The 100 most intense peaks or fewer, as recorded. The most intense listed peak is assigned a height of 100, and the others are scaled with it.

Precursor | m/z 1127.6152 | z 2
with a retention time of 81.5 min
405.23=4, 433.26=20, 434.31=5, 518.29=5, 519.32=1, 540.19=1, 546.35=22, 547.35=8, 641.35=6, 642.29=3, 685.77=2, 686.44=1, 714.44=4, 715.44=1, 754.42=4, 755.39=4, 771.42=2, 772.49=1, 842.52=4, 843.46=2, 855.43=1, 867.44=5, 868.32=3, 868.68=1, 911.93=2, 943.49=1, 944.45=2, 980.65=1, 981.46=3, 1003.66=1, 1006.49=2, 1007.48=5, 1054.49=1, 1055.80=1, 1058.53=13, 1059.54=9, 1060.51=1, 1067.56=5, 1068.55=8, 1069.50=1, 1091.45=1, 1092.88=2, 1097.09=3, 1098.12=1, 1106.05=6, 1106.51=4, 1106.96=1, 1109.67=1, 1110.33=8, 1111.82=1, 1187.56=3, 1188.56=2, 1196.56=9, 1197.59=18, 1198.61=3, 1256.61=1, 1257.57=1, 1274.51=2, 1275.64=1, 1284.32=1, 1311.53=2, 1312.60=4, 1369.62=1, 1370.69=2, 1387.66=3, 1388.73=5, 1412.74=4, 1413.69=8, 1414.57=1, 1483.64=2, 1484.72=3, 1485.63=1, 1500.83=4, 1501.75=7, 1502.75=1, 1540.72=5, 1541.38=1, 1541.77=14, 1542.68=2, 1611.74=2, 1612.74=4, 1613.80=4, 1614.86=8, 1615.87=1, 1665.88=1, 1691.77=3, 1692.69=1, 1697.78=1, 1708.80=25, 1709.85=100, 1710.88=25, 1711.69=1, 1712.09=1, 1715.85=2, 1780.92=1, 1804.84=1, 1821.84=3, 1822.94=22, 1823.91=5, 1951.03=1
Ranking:
* (tmtpro)-QLPAGATDESILLTTYTR - firm, 99%
Modified residues: a TMTpro tag on the N-terminus
Formula: C93[13C]7H165N23[15N]2O33
Calculated monoisotopic mass: 2253.2177 Da
Error: -0.8 ppm
Source protein: DNA 3'-5' helicase (KY5_6030c, A0A291QHL9)
Location: 302-319
Protein's organism: Streptomyces formicae
Precursor neutral mass: 2253.216 Da
Order taken from the database: P3-A4, G5-A6, T7-D8, S10-I11, T14-R18
Peak assignments:
a1 405.23
b1 433.26
b1 13C 434.31
a2 518.29
b2 546.35
b2 13C 547.35
y5 641.35
y5 13C 642.29
b4 714.44
b4 13C 715.44
b6 842.52
b6 13C 843.46
y7 867.44
y7 13C 868.32
b8 1058.53
b8 13C 1059.54
y9 1067.56
b9 1187.56
b9 13C 1188.56
y10 1196.56
b11 1387.66
y12 1412.74
b12 1500.83
y14 1540.72
y16-NH3 1691.77
y16-NH3 13C 1692.69
y16 1708.80
y17 1821.84

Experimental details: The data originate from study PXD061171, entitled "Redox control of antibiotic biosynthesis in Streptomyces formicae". The biological material was derived from Streptomyces formicae. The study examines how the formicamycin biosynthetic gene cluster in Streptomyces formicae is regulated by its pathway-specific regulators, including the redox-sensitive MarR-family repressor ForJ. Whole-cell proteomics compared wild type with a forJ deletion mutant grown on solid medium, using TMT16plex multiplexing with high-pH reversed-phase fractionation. Experimental condition: material: whole-cell biomass; medium: SFM agar; time: 5 days growth. Enzyme: trypsin. Which instrument and fragmentation? Orbitrap Eclipse and CID. Fragment m/z values are accurate only to about 0.5.